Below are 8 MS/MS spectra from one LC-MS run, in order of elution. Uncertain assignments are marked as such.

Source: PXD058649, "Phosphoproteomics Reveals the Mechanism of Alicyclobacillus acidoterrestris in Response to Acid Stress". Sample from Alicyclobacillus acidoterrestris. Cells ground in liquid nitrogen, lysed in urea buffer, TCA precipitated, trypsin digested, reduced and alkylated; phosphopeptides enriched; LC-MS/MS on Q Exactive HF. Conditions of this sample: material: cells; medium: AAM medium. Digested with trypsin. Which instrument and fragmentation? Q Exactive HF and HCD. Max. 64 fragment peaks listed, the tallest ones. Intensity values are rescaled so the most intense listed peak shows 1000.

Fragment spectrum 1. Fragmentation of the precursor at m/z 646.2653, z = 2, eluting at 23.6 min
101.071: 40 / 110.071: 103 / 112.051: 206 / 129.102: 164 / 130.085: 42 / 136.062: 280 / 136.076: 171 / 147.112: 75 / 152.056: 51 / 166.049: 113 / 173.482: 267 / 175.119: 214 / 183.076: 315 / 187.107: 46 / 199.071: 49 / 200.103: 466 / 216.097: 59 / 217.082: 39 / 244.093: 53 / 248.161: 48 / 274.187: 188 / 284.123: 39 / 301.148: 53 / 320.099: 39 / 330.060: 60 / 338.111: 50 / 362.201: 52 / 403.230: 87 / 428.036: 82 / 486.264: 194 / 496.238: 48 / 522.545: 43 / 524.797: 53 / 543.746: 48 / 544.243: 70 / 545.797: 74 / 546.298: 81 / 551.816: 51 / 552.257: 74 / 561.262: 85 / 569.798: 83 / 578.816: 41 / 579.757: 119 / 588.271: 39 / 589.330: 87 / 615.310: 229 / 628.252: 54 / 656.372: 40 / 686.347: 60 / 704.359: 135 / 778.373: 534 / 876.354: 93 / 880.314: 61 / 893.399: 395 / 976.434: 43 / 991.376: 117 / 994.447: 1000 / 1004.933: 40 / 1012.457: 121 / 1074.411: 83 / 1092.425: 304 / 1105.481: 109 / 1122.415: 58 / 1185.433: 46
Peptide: AQTDYET(ph)EVR
Conf.: 99%
Molecular formula: C50H79N14O24P
Calculated monoisotopic mass: 1290.5129 Da
Matched intensity: 56%
Protein match: APC family permease (K1I37_10900, A0A9E6ZJE8)
Identified fragments:
101.071: 40 "immonium Q" / 110.071: 103 "none" / 112.051: 206 "none" / 129.102: 164 "none" / 130.085: 42 "none" / 136.062: 280 "none" / 136.076: 171 "immonium Y" / 147.112: 75 "none" / 152.056: 51 "none" / 166.049: 113 "none" / 173.482: 267 "none" / 175.119: 214 "y1" / 183.076: 315 "b2-NH3" / 187.107: 46 "none" / 199.071: 49 "internal TD-H2O" / 200.103: 466 "b2" / 216.097: 59 "none" / 217.082: 39 "internal TD" / 244.093: 53 "none" / 248.161: 48 "none" / 274.187: 188 "y2" / 284.123: 39 "b3-NH3" / 301.148: 53 "b3" / 320.099: 39 "none" / 330.060: 60 "none" / 338.111: 50 "none" / 362.201: 52 "none" / 403.230: 87 "y3" / 428.036: 82 "none" / 486.264: 194 "y4-H3PO4" / 496.238: 48 "none" / 522.545: 43 "none" / 524.797: 53 "none" / 543.746: 48 "none" / 544.243: 70 "none" / 545.797: 74 "none" / 546.298: 81 "none" / 551.816: 51 "none" / 552.257: 74 "none" / 561.262: 85 "none" / 569.798: 83 "none" / 578.816: 41 "none" / 579.757: 119 "none" / 588.271: 39 "none" / 589.330: 87 "none" / 615.310: 229 "y5-H3PO4" / 628.252: 54 "none" / 656.372: 40 "none" / 686.347: 60 "none" / 704.359: 135 "none" / 778.373: 534 "y6-H3PO4" / 876.354: 93 "y6" / 880.314: 61 "none" / 893.399: 395 "y7-H3PO4" / 976.434: 43 "none" / 991.376: 117 "y7" / 994.447: 1000 "y8-H3PO4" / 1004.933: 40 "none" / 1012.457: 121 "none" / 1074.411: 83 "y8-H2O" / 1092.425: 304 "y8" / 1105.481: 109 "none" / 1122.415: 58 "none" / 1185.433: 46 "none"

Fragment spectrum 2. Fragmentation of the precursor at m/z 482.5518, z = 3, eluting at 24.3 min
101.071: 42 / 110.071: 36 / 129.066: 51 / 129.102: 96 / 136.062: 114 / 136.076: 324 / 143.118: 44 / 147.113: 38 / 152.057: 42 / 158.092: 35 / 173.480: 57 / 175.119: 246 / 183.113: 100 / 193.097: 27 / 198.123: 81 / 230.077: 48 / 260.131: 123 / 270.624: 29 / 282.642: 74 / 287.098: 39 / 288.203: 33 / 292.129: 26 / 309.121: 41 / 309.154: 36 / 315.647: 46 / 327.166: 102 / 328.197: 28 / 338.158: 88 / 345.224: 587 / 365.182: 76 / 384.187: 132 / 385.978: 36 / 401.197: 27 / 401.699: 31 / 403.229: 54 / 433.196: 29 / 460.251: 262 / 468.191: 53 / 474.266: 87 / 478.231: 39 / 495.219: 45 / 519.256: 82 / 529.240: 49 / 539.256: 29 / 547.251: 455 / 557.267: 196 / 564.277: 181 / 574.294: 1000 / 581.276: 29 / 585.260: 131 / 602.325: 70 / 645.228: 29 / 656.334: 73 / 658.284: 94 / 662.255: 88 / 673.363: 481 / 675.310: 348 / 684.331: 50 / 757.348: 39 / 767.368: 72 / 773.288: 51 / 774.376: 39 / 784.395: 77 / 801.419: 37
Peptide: S(ph)KEGYQVNDGIR
Conf.: 99%
Molecular formula: C57H93N18O24P
Calculated monoisotopic mass: 1444.6348 Da
Matched intensity: 68%
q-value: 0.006
Protein match: Translation initiation factor IF-3 (infC, A0A9E6ZS41)
Identified fragments:
101.071: 42 "immonium Q" / 110.071: 36 "none" / 129.066: 51 "none" / 129.102: 96 "none" / 136.062: 114 "none" / 136.076: 324 "immonium Y" / 143.118: 44 "none" / 147.113: 38 "none" / 152.057: 42 "none" / 158.092: 35 "y1-NH3" / 173.480: 57 "none" / 175.119: 246 "y1" / 183.113: 100 "none" / 193.097: 27 "none" / 198.123: 81 "b2-H3PO4" / 230.077: 48 "internal ND" / 260.131: 123 "none" / 270.624: 29 "none" / 282.642: 74 "none" / 287.098: 39 "internal NDG" / 288.203: 33 "y2" / 292.129: 26 "internal YQ" / 309.121: 41 "none" / 309.154: 36 "none" / 315.647: 46 "none" / 327.166: 102 "b3-H3PO4" / 328.197: 28 "y3-NH3" / 338.158: 88 "b6-H3PO4²⁺" / 345.224: 587 "y3" / 365.182: 76 "none" / 384.187: 132 "b4-H3PO4" / 385.978: 36 "none" / 401.197: 27 "none" / 401.699: 31 "none" / 403.229: 54 "none" / 433.196: 29 "none" / 460.251: 262 "y4" / 468.191: 53 "none" / 474.266: 87 "none" / 478.231: 39 "internal KEGY" / 495.219: 45 "none" / 519.256: 82 "none" / 529.240: 49 "none" / 539.256: 29 "none" / 547.251: 455 "b5-H3PO4" / 557.267: 196 "y5-NH3" / 564.277: 181 "none" / 574.294: 1000 "y5" / 581.276: 29 "none" / 585.260: 131 "none" / 602.325: 70 "none" / 645.228: 29 "b5" / 656.334: 73 "y6-NH3" / 658.284: 94 "none" / 662.255: 88 "none" / 673.363: 481 "y6" / 675.310: 348 "b6-H3PO4" / 684.331: 50 "none" / 757.348: 39 "none" / 767.368: 72 "none" / 773.288: 51 "b6" / 774.376: 39 "b7-H3PO4" / 784.395: 77 "y7-NH3" / 801.419: 37 "y7"

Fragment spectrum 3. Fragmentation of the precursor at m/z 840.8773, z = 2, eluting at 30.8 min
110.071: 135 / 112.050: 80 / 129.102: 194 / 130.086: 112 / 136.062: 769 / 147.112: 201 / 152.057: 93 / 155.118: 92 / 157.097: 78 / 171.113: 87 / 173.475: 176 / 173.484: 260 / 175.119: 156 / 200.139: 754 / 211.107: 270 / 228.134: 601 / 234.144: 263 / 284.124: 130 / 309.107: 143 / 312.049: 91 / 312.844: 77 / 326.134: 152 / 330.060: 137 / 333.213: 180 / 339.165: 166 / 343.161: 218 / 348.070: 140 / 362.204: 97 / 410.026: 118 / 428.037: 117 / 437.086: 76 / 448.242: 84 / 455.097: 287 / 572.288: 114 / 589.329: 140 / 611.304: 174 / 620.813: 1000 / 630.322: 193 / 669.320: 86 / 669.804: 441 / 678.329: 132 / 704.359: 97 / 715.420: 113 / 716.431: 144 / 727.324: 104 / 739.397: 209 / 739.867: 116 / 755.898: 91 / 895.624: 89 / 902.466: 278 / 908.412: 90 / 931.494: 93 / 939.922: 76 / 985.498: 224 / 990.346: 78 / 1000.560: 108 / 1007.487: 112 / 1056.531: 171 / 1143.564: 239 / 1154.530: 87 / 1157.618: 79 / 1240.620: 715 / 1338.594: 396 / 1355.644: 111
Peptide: NLDPSAT(ph)YKYDVSK
Conf.: 95%
Molecular formula: C71H110N17O28P
Calculated monoisotopic mass: 1679.7444 Da
Matched intensity: 59%
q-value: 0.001
Protein match: ABC transporter substrate-binding protein (K1I37_08310, T0C5G8)
Identified fragments:
110.071: 135 "none" / 112.050: 80 "none" / 129.102: 194 "y1-H2O" / 130.086: 112 "y1-NH3" / 136.062: 769 "none" / 147.112: 201 "y1" / 152.057: 93 "none" / 155.118: 92 "none" / 157.097: 78 "none" / 171.113: 87 "none" / 173.475: 176 "none" / 173.484: 260 "none" / 175.119: 156 "none" / 200.139: 754 "a2" / 211.107: 270 "b2-NH3" / 228.134: 601 "b2" / 234.144: 263 "y2" / 284.124: 130 "none" / 309.107: 143 "none" / 312.049: 91 "none" / 312.844: 77 "none" / 326.134: 152 "b3-NH3" / 330.060: 137 "none" / 333.213: 180 "y3" / 339.165: 166 "none" / 343.161: 218 "b3" / 348.070: 140 "none" / 362.204: 97 "none" / 410.026: 118 "none" / 428.037: 117 "none" / 437.086: 76 "none" / 448.242: 84 "y4" / 455.097: 287 "none" / 572.288: 114 "y10-H3PO4²⁺" / 589.329: 140 "none" / 611.304: 174 "y5" / 620.813: 1000 "y11-H3PO4²⁺" / 630.322: 193 "none" / 669.320: 86 "none" / 669.804: 441 "y11²⁺" / 678.329: 132 "y12-H3PO4²⁺" / 704.359: 97 "none" / 715.420: 113 "none" / 716.431: 144 "none" / 727.324: 104 "y12²⁺" / 739.397: 209 "y6" / 739.867: 116 "none" / 755.898: 91 "none" / 895.624: 89 "none" / 902.466: 278 "y7" / 908.412: 90 "none" / 931.494: 93 "none" / 939.922: 76 "none" / 985.498: 224 "y8-H3PO4" / 990.346: 78 "none" / 1000.560: 108 "none" / 1007.487: 112 "none" / 1056.531: 171 "y9-H3PO4" / 1143.564: 239 "y10-H3PO4" / 1154.530: 87 "y9" / 1157.618: 79 "none" / 1240.620: 715 "y11-H3PO4" / 1338.594: 396 "y11" / 1355.644: 111 "y12-H3PO4"

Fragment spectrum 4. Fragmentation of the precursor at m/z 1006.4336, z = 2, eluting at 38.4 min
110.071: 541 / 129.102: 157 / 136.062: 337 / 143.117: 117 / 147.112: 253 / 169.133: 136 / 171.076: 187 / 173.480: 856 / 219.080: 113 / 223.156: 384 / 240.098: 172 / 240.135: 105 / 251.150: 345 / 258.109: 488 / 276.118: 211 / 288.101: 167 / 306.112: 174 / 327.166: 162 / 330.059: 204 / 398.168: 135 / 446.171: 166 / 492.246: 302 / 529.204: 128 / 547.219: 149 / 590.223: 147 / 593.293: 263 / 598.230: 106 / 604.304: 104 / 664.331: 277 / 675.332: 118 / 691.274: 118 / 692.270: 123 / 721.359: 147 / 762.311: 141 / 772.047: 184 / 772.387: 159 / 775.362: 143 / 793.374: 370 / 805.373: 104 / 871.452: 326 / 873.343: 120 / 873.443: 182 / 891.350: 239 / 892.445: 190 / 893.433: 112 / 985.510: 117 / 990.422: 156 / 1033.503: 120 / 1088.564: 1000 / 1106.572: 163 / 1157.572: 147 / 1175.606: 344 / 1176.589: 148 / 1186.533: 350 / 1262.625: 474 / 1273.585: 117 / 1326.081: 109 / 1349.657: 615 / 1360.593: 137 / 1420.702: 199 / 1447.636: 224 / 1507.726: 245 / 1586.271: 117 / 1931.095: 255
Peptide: TSSMSASSSPVVEATFES(ph)K
Conf.: 99%
Molecular formula: C80H131N20O36PS
Calculated monoisotopic mass: 2010.8493 Da
Matched intensity: 55%
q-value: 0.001
Protein match: Uncharacterized protein (K1I37_10870, T0BEJ3)
Identified fragments:
110.071: 541 "none" / 129.102: 157 "y1-H2O" / 136.062: 337 "none" / 143.117: 117 "none" / 147.112: 253 "y1" / 169.133: 136 "none" / 171.076: 187 "b2-H2O" / 173.480: 856 "none" / 219.080: 113 "internal SM" / 223.156: 384 "none" / 240.098: 172 "none" / 240.135: 105 "none" / 251.150: 345 "none" / 258.109: 488 "b3-H2O" / 276.118: 211 "b3" / 288.101: 167 "internal SSM-H2O" / 306.112: 174 "internal SSM" / 327.166: 162 "none" / 330.059: 204 "none" / 398.168: 135 "none" / 446.171: 166 "none" / 492.246: 302 "y4-H3PO4" / 529.204: 128 "none" / 547.219: 149 "b6-H2O" / 590.223: 147 "y4" / 593.293: 263 "y5-H3PO4" / 598.230: 106 "none" / 604.304: 104 "none" / 664.331: 277 "y6-H3PO4" / 675.332: 118 "y13-H3PO4²⁺" / 691.274: 118 "y5" / 692.270: 123 "none" / 721.359: 147 "none" / 762.311: 141 "y6" / 772.047: 184 "none" / 772.387: 159 "none" / 775.362: 143 "none" / 793.374: 370 "y7-H3PO4" / 805.373: 104 "none" / 871.452: 326 "none" / 873.343: 120 "y7-H2O" / 873.443: 182 "none" / 891.350: 239 "y7" / 892.445: 190 "y8-H3PO4" / 893.433: 112 "none" / 985.510: 117 "none" / 990.422: 156 "y8" / 1033.503: 120 "none" / 1088.564: 1000 "y10-H3PO4" / 1106.572: 163 "none" / 1157.572: 147 "none" / 1175.606: 344 "y11-H3PO4" / 1176.589: 148 "none" / 1186.533: 350 "y10" / 1262.625: 474 "y12-H3PO4" / 1273.585: 117 "y11" / 1326.081: 109 "none" / 1349.657: 615 "y13-H3PO4" / 1360.593: 137 "y12" / 1420.702: 199 "y14-H3PO4" / 1447.636: 224 "y13" / 1507.726: 245 "y15-H3PO4" / 1586.271: 117 "none" / 1931.095: 255 "none"

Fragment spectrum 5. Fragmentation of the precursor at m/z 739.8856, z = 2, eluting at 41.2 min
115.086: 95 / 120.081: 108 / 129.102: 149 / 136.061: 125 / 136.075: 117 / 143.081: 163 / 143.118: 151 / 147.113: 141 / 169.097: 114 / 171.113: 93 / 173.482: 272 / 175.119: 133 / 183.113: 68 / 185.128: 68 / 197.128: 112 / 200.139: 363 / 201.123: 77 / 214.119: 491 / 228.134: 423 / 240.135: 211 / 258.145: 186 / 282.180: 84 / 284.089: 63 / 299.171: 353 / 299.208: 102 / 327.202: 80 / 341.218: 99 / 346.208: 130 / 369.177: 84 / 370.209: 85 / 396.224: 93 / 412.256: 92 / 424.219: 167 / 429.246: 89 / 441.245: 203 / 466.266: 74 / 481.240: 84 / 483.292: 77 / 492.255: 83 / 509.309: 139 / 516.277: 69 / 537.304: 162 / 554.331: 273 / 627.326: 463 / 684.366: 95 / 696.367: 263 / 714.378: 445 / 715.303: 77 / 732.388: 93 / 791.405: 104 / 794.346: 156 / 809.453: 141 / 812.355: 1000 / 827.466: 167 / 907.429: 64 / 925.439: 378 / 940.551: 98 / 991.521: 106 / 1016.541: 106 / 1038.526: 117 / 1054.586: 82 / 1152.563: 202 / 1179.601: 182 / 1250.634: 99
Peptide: AAALNIIPTST(ph)GAAK
Conf.: 75%
Not ruled out: AAALNIIPTS(ph)TGAAK, probability 20%
Same sequence; the site is what is uncertain.
Protein match: Glyceraldehyde-3-phosphate dehydrogenase (gap, T0BM94)
Identified fragments (best match):
115.086: 95 "a2" / 120.081: 108 "none" / 129.102: 149 "y1-H2O" / 136.061: 125 "none" / 136.075: 117 "none" / 143.081: 163 "b2" / 143.118: 151 "none" / 147.113: 141 "y1" / 169.097: 114 "none" / 171.113: 93 "none" / 173.482: 272 "none" / 175.119: 133 "none" / 183.113: 68 "none" / 185.128: 68 "internal AL" / 197.128: 112 "none" / 200.139: 363 "y2-H2O" / 201.123: 77 "y2-NH3" / 214.119: 491 "b3" / 228.134: 423 "internal LN" / 240.135: 211 "none" / 258.145: 186 "none" / 282.180: 84 "none" / 284.089: 63 "none" / 299.171: 353 "internal ALN" / 299.208: 102 "a4" / 327.202: 80 "b4" / 341.218: 99 "internal LNI" / 346.208: 130 "y4" / 369.177: 84 "none" / 370.209: 85 "internal AALN" / 396.224: 93 "none" / 412.256: 92 "internal ALNI" / 424.219: 167 "b5-NH3" / 429.246: 89 "y5-H3PO4" / 441.245: 203 "b5" / 466.266: 74 "none" / 481.240: 84 "none" / 483.292: 77 "none" / 492.255: 83 "none" / 509.309: 139 "none" / 516.277: 69 "y6-H3PO4" / 537.304: 162 "b6-NH3" / 554.331: 273 "b6" / 627.326: 463 "none" / 684.366: 95 "none" / 696.367: 263 "none" / 714.378: 445 "y8-H3PO4" / 715.303: 77 "y7" / 732.388: 93 "none" / 791.405: 104 "none" / 794.346: 156 "y8-H2O" / 809.453: 141 "none" / 812.355: 1000 "y8" / 827.466: 167 "y9-H3PO4" / 907.429: 64 "y9-H2O" / 925.439: 378 "y9" / 940.551: 98 "y10-H3PO4" / 991.521: 106 "none" / 1016.541: 106 "none" / 1038.526: 117 "y10" / 1054.586: 82 "y11-H3PO4" / 1152.563: 202 "y11" / 1179.601: 182 "none" / 1250.634: 99 "none"

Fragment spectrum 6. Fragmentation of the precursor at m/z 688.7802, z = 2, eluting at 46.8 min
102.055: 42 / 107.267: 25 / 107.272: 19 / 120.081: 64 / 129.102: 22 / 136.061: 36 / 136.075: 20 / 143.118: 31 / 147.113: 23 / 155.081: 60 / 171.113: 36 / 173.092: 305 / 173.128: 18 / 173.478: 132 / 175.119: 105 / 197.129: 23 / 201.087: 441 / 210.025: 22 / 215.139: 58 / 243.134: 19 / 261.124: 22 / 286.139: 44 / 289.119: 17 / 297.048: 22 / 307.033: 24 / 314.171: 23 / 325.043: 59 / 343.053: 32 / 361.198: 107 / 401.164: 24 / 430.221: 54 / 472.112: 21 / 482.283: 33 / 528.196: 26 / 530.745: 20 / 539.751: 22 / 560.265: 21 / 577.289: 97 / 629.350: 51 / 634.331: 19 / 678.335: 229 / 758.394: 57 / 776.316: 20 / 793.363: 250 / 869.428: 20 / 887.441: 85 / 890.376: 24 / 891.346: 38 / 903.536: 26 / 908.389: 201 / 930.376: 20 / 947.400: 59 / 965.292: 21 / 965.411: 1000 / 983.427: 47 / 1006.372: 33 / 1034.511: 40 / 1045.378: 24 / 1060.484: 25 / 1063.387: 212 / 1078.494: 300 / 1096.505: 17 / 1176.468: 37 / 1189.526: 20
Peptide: AEIGDDTFS(ph)WR
Conf.: 99%
Molecular formula: C57H82N15O23P
Calculated monoisotopic mass: 1375.5446 Da
Matched intensity: 76%
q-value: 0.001
Protein match: Probable nicotinate-nucleotide adenylyltransferase (nadD, A0A9E6ZEG2)
Identified fragments:
102.055: 42 "immonium E" / 107.267: 25 "none" / 107.272: 19 "none" / 120.081: 64 "immonium F" / 129.102: 22 "none" / 136.061: 36 "none" / 136.075: 20 "none" / 143.118: 31 "internal IG-CO" / 147.113: 23 "none" / 155.081: 60 "none" / 171.113: 36 "internal IG" / 173.092: 305 "a2" / 173.128: 18 "none" / 173.478: 132 "none" / 175.119: 105 "y1" / 197.129: 23 "none" / 201.087: 441 "b2" / 210.025: 22 "none" / 215.139: 58 "internal EI-CO" / 243.134: 19 "internal EI" / 261.124: 22 "none" / 286.139: 44 "internal IGD" / 289.119: 17 "none" / 297.048: 22 "none" / 307.033: 24 "none" / 314.171: 23 "b3" / 325.043: 59 "none" / 343.053: 32 "none" / 361.198: 107 "y2" / 401.164: 24 "internal IGDD" / 430.221: 54 "y3-H3PO4" / 472.112: 21 "none" / 482.283: 33 "none" / 528.196: 26 "y3" / 530.745: 20 "none" / 539.751: 22 "y9-H3PO4²⁺" / 560.265: 21 "none" / 577.289: 97 "y4-H3PO4" / 629.350: 51 "none" / 634.331: 19 "none" / 678.335: 229 "y5-H3PO4" / 758.394: 57 "none" / 776.316: 20 "y5" / 793.363: 250 "y6-H3PO4" / 869.428: 20 "none" / 887.441: 85 "none" / 890.376: 24 "none" / 891.346: 38 "y6" / 903.536: 26 "none" / 908.389: 201 "y7-H3PO4" / 930.376: 20 "none" / 947.400: 59 "none" / 965.292: 21 "none" / 965.411: 1000 "y8-H3PO4" / 983.427: 47 "none" / 1006.372: 33 "y7" / 1034.511: 40 "none" / 1045.378: 24 "y8-H2O" / 1060.484: 25 "none" / 1063.387: 212 "y8" / 1078.494: 300 "y9-H3PO4" / 1096.505: 17 "none" / 1176.468: 37 "y9" / 1189.526: 20 "none"

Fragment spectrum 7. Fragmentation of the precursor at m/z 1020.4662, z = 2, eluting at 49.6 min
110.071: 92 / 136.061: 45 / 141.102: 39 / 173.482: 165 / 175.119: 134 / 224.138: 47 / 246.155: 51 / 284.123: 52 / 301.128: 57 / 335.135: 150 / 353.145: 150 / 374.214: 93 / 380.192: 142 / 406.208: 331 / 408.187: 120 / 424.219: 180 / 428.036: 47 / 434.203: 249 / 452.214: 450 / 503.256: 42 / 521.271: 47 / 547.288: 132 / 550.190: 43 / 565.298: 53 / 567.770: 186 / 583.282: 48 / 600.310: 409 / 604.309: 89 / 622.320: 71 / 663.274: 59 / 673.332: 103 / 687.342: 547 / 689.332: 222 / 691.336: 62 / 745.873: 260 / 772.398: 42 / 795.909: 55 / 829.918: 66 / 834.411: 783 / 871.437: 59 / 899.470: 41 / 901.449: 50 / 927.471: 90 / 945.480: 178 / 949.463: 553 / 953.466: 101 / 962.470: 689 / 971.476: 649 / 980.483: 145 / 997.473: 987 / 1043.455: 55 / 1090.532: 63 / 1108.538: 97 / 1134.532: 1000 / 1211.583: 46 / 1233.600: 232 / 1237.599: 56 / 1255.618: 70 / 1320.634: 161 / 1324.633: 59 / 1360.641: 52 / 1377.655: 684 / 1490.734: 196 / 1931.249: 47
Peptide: (pyro)-QATS(ph)VLGSVHYFSPEQAR
Conf.: 99%
Molecular formula: C87H131N24O31P
Calculated monoisotopic mass: 2038.9150 Da
Matched intensity: 67%
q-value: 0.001
Protein match: Serine/threonine-protein kinase PrkC (pknB, T0DQ25)
Identified fragments:
110.071: 92 "immonium H" / 136.061: 45 "none" / 141.102: 39 "none" / 173.482: 165 "none" / 175.119: 134 "y1" / 224.138: 47 "none" / 246.155: 51 "y2" / 284.123: 52 "b3" / 301.128: 57 "internal HY" / 335.135: 150 "none" / 353.145: 150 "b4-H3PO4" / 374.214: 93 "y3" / 380.192: 142 "none" / 406.208: 331 "none" / 408.187: 120 "none" / 424.219: 180 "none" / 428.036: 47 "none" / 434.203: 249 "none" / 452.214: 450 "b5-H3PO4" / 503.256: 42 "y4" / 521.271: 47 "none" / 547.288: 132 "none" / 550.190: 43 "b5" / 565.298: 53 "b6-H3PO4" / 567.770: 186 "y9²⁺" / 583.282: 48 "y5-NH3" / 600.310: 409 "y5" / 604.309: 89 "none" / 622.320: 71 "b7-H3PO4" / 663.274: 59 "b6" / 673.332: 103 "none" / 687.342: 547 "y6" / 689.332: 222 "y12²⁺" / 691.336: 62 "none" / 745.873: 260 "y13²⁺" / 772.398: 42 "none" / 795.909: 55 "none" / 829.918: 66 "y15-H3PO4²⁺" / 834.411: 783 "y7" / 871.437: 59 "none" / 899.470: 41 "none" / 901.449: 50 "none" / 927.471: 90 "none" / 945.480: 178 "b10-H3PO4" / 949.463: 553 "none" / 953.466: 101 "none" / 962.470: 689 "none" / 971.476: 649 "p-H3PO4²⁺" / 980.483: 145 "none" / 997.473: 987 "y8" / 1043.455: 55 "b10" / 1090.532: 63 "none" / 1108.538: 97 "b11-H3PO4" / 1134.532: 1000 "y9" / 1211.583: 46 "none" / 1233.600: 232 "y10" / 1237.599: 56 "none" / 1255.618: 70 "b12-H3PO4" / 1320.634: 161 "y11" / 1324.633: 59 "none" / 1360.641: 52 "none" / 1377.655: 684 "y12" / 1490.734: 196 "y13" / 1931.249: 47 "none"

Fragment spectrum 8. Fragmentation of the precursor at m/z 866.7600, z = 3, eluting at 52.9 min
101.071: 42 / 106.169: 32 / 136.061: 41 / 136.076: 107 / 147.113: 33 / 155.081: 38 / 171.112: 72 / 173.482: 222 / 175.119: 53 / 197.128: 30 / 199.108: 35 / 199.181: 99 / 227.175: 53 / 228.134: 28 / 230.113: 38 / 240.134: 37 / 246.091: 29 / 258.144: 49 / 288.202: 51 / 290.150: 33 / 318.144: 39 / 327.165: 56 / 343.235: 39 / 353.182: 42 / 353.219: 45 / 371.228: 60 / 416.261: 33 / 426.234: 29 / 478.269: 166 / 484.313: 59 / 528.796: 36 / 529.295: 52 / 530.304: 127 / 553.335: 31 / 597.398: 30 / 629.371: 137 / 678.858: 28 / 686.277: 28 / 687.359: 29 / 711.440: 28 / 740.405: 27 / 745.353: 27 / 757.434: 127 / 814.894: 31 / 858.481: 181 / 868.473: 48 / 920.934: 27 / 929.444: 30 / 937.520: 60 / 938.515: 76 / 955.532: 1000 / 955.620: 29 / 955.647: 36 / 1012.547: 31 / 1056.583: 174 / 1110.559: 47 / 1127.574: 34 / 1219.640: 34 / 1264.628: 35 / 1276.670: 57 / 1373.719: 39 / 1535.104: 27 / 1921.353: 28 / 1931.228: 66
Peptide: LLSGLLNMESS(ph)PGYTPTQVNQLR
Conf.: 65%
Not ruled out: LLSGLLNMES(ph)SPGYTPTQVNQLR, probability 35%
Same sequence; the site is what is uncertain.
Protein match: UvrB/UvrC motif-containing protein (K1I37_01525, T0D842)
Identified fragments (best match):
101.071: 42 "immonium Q" / 106.169: 32 "none" / 136.061: 41 "none" / 136.076: 107 "immonium Y" / 147.113: 33 "none" / 155.081: 38 "internal PG" / 171.112: 72 "internal GL" / 173.482: 222 "none" / 175.119: 53 "y1" / 197.128: 30 "none" / 199.108: 35 "internal TP" / 199.181: 99 "a2" / 227.175: 53 "b2" / 228.134: 28 "internal LN" / 230.113: 38 "internal TQ" / 240.134: 37 "internal LSG-H2O" / 246.091: 29 "internal NM" / 258.144: 49 "internal LSG" / 288.202: 51 "y2" / 290.150: 33 "none" / 318.144: 39 "internal PGY" / 327.165: 56 "internal PTQ" / 343.235: 39 "a4" / 353.182: 42 "none" / 353.219: 45 "b4-H2O" / 371.228: 60 "b4" / 416.261: 33 "y3" / 426.234: 29 "internal PTQV" / 478.269: 166 "y8²⁺" / 484.313: 59 "b5" / 528.796: 36 "y9²⁺" / 529.295: 52 "none" / 530.304: 127 "y4" / 553.335: 31 "none" / 597.398: 30 "b6" / 629.371: 137 "y5" / 678.858: 28 "none" / 686.277: 28 "none" / 687.359: 29 "y12²⁺" / 711.440: 28 "b7" / 740.405: 27 "y6-NH3" / 745.353: 27 "none" / 757.434: 127 "y6" / 814.894: 31 "none" / 858.481: 181 "y7" / 868.473: 48 "none" / 920.934: 27 "none" / 929.444: 30 "none" / 937.520: 60 "y8-H2O" / 938.515: 76 "y8-NH3" / 955.532: 1000 "y8" / 955.620: 29 "none" / 955.647: 36 "none" / 1012.547: 31 "none" / 1056.583: 174 "y9" / 1110.559: 47 "none" / 1127.574: 34 "b11-H3PO4" / 1219.640: 34 "y10" / 1264.628: 35 "none" / 1276.670: 57 "y11" / 1373.719: 39 "y12" / 1535.104: 27 "none" / 1921.353: 28 "none" / 1931.228: 66 "none"